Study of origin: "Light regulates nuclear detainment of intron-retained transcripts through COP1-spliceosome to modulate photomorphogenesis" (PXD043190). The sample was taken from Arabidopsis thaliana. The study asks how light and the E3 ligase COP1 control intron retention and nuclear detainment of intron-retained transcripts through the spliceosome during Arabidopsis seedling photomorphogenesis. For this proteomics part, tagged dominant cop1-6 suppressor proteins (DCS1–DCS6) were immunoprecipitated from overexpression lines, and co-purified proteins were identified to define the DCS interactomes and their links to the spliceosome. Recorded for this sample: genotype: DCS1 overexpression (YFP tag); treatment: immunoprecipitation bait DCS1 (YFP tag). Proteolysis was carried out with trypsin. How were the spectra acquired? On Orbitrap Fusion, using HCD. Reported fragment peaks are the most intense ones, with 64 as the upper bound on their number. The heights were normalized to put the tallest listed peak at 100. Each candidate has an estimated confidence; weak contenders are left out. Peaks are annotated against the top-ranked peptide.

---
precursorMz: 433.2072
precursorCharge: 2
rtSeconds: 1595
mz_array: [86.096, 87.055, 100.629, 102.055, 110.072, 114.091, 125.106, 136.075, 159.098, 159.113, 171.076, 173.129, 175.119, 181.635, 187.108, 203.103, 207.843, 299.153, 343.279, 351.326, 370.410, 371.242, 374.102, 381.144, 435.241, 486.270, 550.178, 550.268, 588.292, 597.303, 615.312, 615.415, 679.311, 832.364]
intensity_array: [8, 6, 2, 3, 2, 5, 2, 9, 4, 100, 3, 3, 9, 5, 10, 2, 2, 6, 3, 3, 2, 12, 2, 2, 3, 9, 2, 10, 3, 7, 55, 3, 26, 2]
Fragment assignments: 86.096 is imm(L/I); 102.055 is imm(E); 159.113 is a2; 175.119 is y1; 187.108 is b2; 371.242 is y3-CH4SO; 435.241 is y3; 486.270 is y4-CH4SO; 550.268 is y4; 615.312 is y5-CH4SO; 679.311 is y5
Likeliest peptide: SVEDM[Oxidation]LR (0.95)
Modifications: oxidation on M5
Molecular formula: C34H60N10O14S
Error: -1.5 ppm
Matched intensity: 75%
Measured neutral mass: 864.400 Da
Order not fixed by the main ion series: S1-V2, M5-L6